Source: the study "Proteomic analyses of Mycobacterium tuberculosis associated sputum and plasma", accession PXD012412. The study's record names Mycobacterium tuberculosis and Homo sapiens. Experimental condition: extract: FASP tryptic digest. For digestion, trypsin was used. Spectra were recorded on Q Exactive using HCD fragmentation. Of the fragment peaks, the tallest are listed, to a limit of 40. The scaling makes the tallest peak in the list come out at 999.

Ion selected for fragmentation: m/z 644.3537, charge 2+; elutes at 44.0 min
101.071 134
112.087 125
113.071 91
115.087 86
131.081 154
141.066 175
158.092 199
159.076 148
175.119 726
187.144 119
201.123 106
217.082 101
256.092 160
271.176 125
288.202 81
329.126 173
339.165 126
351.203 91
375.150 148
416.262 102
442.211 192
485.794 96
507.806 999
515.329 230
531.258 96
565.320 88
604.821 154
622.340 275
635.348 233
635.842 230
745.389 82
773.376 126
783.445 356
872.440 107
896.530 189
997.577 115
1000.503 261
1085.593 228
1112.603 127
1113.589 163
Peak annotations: 175.119 y(1) +R; 288.202 y(2) +L; 416.262 y(3) +Q; 515.329 y(4) +V; 507.806 y(8)(2+); 565.320 y(9)(2+) +D; 159.076 b(2) +GT; 375.150 b(4) +DT; 773.376 b(7) +LRE; 872.440 b(8) +V; 1000.503 b(9) +Q; 1113.589 b(10) +L; 158.092 y(1)-NH3; 271.176 y(2)-NH3; 783.445 y(6)-NH3; 896.530 y(7)-NH3; 997.577 y(8)-NH3; 1112.603 y(9)-NH3; 141.066 b(2)-H2O; 256.092 b(3)-H2O; 131.081 a(2); 1085.593 a(10); 635.348 precursor-H2O(2+); 635.842 precursor-NH3(2+); 217.082 internal-TD; 101.071 Q immonium; 112.087 R-NH3 immonium
Proposed peptides:
1. GTDTLREVQLR | 99%
Mods: none
Molecular formula: C53H94N18O19
Calculated monoisotopic mass: 1286.6943 Da
Mass error: -1.1 ppm
Share of listed intensity explained: 78%
Taxon: Homo sapiens
Neutral mass: 1286.693 Da